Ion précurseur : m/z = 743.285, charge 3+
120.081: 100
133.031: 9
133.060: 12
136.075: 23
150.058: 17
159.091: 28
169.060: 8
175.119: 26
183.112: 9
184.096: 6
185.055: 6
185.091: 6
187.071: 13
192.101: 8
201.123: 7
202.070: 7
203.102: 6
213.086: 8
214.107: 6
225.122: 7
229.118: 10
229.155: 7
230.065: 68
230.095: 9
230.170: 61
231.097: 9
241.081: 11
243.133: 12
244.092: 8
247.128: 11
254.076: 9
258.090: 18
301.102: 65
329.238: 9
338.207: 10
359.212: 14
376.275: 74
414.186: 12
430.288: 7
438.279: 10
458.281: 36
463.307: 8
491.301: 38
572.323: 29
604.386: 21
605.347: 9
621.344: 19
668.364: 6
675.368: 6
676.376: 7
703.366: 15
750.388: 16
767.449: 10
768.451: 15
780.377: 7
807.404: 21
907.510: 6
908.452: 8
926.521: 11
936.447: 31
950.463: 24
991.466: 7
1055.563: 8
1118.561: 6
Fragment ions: 120.081 [immonium F], 150.058 [y1], 230.170 [whole tag], 329.238 [b1], 430.288 [a2], 458.281 [b2], 572.323 [b3], 675.368 [a4], 703.366 [b4], 991.466 [b7]
Rank 1: [+229.1629]-VENMSSNQDGNDS[+79.9663]DEFM
Match probability: 50%
Other contenders: [+229.1629]-VENMSS[+79.9663]NQDGNDSDEFM (20%); [+229.1629]-VENMS[+79.9663]SNQDGNDSDEFM (20%)
The site of the modification is ambiguous.

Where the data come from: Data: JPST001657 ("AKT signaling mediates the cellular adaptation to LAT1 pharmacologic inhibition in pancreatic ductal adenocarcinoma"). The sample was taken from Homo sapiens. Sample conditions: strain: MIA PaCa-2; material: cells. For digestion, trypsin was used. Acquisition was done on Q Exactive.